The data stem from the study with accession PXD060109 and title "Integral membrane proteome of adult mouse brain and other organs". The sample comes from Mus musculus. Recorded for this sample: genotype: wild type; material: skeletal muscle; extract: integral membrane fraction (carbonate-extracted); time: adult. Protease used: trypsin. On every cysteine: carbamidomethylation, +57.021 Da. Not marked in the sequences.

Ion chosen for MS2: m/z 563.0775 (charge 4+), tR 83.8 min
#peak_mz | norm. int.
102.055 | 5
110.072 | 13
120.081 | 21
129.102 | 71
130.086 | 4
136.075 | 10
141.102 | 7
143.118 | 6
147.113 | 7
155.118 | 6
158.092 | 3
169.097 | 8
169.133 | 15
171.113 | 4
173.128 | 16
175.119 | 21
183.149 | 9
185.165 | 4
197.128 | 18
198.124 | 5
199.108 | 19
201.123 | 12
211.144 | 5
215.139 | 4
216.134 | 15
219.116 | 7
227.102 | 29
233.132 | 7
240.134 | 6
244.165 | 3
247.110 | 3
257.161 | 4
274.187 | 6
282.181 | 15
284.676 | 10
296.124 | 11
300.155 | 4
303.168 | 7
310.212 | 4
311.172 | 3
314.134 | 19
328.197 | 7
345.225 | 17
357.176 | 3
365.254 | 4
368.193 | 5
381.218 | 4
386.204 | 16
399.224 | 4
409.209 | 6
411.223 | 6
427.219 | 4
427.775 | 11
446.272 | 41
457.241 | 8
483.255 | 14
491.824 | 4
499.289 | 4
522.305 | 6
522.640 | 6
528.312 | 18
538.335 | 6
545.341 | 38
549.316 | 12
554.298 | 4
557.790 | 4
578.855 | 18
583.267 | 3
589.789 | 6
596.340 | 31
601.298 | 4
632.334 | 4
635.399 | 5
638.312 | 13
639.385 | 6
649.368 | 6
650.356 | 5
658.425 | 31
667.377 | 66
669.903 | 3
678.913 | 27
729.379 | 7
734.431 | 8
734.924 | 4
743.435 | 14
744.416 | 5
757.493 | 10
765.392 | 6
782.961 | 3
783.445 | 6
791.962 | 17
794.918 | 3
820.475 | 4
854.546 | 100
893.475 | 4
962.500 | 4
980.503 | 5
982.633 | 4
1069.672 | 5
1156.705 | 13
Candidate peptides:
1. KQEPIAPESISSKPVIVTGLR (firm)
Mods: none
Formula: C100H173N27O31
Monoisotopic mass: 2248.2791 Da
Mass error: +0.8 ppm
Matched intensity: 75%
Bond coverage: 18 of 20
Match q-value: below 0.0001
Neutral mass: 2248.281 Da
Assignments: 175.119 = y1 | 345.225 = y3 | 446.272 = y4 | 545.341 = y5 | 658.425 = y6 | 757.493 = y7 | 854.546 = y8 | 427.775 = y8^2 | 982.633 = y9 | 491.824 = y9^2 | 1069.672 = y10 | 1156.705 = y11 | 578.855 = y11^2 | 635.399 = y12^2 | 678.913 = y13^2 | 743.435 = y14^2 | 791.962 = y15^2 | 528.312 = y15^3 | 257.161 = b2 | 386.204 = b3 | 483.255 = b4 | 596.340 = b5 | 667.377 = b6 | 893.475 = b8 | 980.503 = b9 | 158.092 = y1-17 | 328.197 = y3-17 | 669.903 = y13-18^2 | 734.431 = y14-18^2 | 734.924 = y14-17^2 | 782.961 = y15-18^2 | 783.445 = y15-17^2 | 240.134 = b2-17 | 120.081 = b2-18^2 | 368.193 = b3-18 | 649.368 = b6-18 | 650.356 = b6-17 | 962.500 = b9-18 | 639.385 = a6 | 141.102 = AP-28 internal | 143.118 = GL-28 internal | 169.097 = AP internal | 169.133 = PV-28 internal | 171.113 = GL internal | 173.128 = SI-28 internal | 183.149 = PI-28 internal | 197.128 = PV internal | 198.124 = SK-18 internal | 199.108 = EP-28 internal | 201.123 = SI internal | 211.144 = PI internal | 216.134 = SK internal | 227.102 = EP internal | 282.181 = PIA internal | 296.124 = PES-18 internal | 303.168 = SSK internal | 310.212 = PVI internal | 314.134 = PES internal | 411.223 = EPIA internal | 427.219 = PESI internal | 102.055 = E immonium